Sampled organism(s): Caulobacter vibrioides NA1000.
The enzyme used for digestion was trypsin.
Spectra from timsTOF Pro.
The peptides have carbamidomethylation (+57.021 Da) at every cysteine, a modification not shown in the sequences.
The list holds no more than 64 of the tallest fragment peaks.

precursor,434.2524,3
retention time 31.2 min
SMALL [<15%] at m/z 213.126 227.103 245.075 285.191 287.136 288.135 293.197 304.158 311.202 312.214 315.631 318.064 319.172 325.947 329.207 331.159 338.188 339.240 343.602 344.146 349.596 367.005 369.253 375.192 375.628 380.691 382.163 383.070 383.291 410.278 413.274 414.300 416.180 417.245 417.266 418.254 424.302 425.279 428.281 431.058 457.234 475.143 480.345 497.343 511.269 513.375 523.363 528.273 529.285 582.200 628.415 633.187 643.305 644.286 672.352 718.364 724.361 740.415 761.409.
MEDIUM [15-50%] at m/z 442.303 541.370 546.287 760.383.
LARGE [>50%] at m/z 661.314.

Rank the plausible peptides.
* KTVIVVDELER - 0.99

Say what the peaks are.
213.126: b2-NH3, 245.075: int. DE, 287.136: y2-NH3, 304.158: y2, 331.159: y5++, 344.146: int. VDE, 380.691: y6++, 413.274: int. TVIV, 417.245: y3, 425.279: b4-NH3, 442.303: b4, 513.375: a5, 523.363: b5-H2O, 528.273: y4-H2O, 541.370: b5, 546.287: y4, 643.305: y5-H2O, 644.286: y5-NH3, 661.314: y5, 760.383: y6

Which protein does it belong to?
2-oxoacid ferredoxin oxidoreductase Vor (vor, A0A0H3CCR2), residues 560 to 570.